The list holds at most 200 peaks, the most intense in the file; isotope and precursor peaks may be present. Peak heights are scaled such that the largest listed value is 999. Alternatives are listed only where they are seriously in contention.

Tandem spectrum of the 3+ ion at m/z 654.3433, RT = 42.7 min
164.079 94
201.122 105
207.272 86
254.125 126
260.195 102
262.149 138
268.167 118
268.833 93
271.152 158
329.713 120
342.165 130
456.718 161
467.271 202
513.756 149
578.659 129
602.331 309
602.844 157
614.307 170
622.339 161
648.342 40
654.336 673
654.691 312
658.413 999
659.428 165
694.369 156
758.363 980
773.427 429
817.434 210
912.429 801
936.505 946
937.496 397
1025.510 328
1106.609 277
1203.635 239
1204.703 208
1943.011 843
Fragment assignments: 260.195 y2, 658.413 y6, 329.713 y6^2, 773.427 y7, 936.505 y8, 1106.609 y10, 602.331 y11^2, 271.152 b2, 467.271 b4, 614.307 b5, 758.363 b7, 912.429 b9, 456.718 b9^2, 1025.510 b10, 622.339 y12-17^2, 254.125 b2-17, 342.165 b6-18^2, 648.342 p-18^3, 201.122 internal-TV, 268.167 internal-PGL
Possible sequences:
1) NRPVM(ox)SGPGLYDPTTVLK	confident
Mods: oxidation on M5; Theoretical neutral mass: 1960.0088 Da; Error: -0.4 ppm; Bond coverage: 10 of 17; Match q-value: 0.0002; Protein: Protein cornichon (cni, P49858); Position in protein: 91-108; Taxon: Drosophila melanogaster; Precursor neutral mass: 1960.008 Da; Residues whose order the peaks leave open: N1-R2, P3-V4, S6-G7, P13-V16, L17-K18

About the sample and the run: In terms of species, the sample is from Drosophila melanogaster. Digestion: trypsin. MS instrument: Orbitrap Fusion Lumos.